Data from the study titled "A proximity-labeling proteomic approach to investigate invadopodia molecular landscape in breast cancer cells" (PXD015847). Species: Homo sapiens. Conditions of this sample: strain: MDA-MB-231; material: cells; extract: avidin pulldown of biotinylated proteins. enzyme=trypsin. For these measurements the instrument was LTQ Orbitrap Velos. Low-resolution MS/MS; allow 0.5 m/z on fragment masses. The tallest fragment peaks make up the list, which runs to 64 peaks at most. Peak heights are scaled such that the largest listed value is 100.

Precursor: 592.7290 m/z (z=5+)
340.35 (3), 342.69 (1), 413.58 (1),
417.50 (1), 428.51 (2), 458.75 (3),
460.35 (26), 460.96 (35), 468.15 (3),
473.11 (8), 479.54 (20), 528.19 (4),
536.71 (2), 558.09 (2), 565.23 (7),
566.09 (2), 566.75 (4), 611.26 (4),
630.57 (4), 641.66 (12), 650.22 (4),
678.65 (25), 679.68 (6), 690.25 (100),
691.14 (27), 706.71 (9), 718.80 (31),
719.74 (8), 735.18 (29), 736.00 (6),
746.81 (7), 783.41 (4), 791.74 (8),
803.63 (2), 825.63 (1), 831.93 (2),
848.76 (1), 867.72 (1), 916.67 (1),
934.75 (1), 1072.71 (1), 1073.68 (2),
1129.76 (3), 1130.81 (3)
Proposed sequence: GPALAEH[+57.0215]PGELPELLPPIHPGLLHLER
Confidence in the match: 10%
Competing matches: GPALAEHPGE[+57.0215]LPELLPPIHPGLLHLER, 10%; GPALAE[+57.0215]HPGELPELLPPIHPGLLHLER, 10%; something unlisted, 70%
Neutral mass: 2958.609 Da
Fragment assignments for the leading candidate:
340.35 (3) unassigned, 342.69 (1) unassigned, 413.58 (1) unassigned,
417.50 (1) unassigned, 428.51 (2) unassigned, 458.75 (3) unassigned,
460.35 (26) unassigned, 460.96 (35) unassigned, 468.15 (3) unassigned,
473.11 (8) unassigned, 479.54 (20) unassigned, 528.19 (4) unassigned,
536.71 (2) unassigned, 558.09 (2) unassigned, 565.23 (7) unassigned,
566.09 (2) unassigned, 566.75 (4) unassigned, 611.26 (4) y16 3+,
630.57 (4) unassigned, 641.66 (12) y11 2+, 650.22 (4) unassigned,
678.65 (25) b13 2+, 679.68 (6) unassigned, 690.25 (100) y12 2+,
691.14 (27) unassigned, 706.71 (9) unassigned, 718.80 (31) unassigned,
719.74 (8) unassigned, 735.18 (29) b14 2+, 736.00 (6) unassigned,
746.81 (7) unassigned, 783.41 (4) unassigned, 791.74 (8) b15 2+,
803.63 (2) unassigned, 825.63 (1) unassigned, 831.93 (2) unassigned,
848.76 (1) unassigned, 867.72 (1) unassigned, 916.67 (1) unassigned,
934.75 (1) unassigned, 1072.71 (1) unassigned, 1073.68 (2) unassigned,
1129.76 (3) unassigned, 1130.81 (3) unassigned